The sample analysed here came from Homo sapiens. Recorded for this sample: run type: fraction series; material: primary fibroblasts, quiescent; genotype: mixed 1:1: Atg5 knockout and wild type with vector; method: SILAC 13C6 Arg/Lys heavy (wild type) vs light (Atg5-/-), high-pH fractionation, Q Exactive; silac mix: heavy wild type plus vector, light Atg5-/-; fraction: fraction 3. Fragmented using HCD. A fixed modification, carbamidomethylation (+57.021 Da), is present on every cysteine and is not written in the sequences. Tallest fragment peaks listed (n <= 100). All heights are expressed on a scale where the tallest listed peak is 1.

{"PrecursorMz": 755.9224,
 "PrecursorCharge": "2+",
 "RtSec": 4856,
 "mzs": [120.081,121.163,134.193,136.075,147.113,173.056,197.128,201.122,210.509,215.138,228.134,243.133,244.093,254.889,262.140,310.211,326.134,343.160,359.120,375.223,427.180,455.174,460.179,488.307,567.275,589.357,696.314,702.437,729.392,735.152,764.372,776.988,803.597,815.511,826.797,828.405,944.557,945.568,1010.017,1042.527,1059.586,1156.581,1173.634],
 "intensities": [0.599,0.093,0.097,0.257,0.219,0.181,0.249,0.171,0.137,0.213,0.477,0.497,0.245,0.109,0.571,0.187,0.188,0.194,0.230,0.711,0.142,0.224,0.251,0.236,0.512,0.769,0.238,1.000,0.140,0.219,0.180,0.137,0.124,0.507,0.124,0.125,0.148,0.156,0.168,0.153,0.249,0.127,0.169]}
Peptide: (pyro)-QILNDEIITILDK (0.99)
Calculated mass: 1509.8290 Da
Mass error: +0.8 ppm
Matched intensity: 64%
Bonds covered: 10 of 12
Residues whose order the peaks leave open: Q1-L3
Identified fragments:
y6+ 702.437
y5+ 589.357
y3+ 375.223
y2+ 262.140
b5+ 567.275
y7+ 815.511
int EI 243.133
int LN 228.134
a2+ 197.128
y9+ 1059.586
b6+ 696.314
y4+ 488.307
int NDE 359.120
y1+ 147.113
int IT 215.138
int LND 343.160
a3+ 310.211
y10+ 1173.634
y8+ M+1 945.568
y8+ 944.557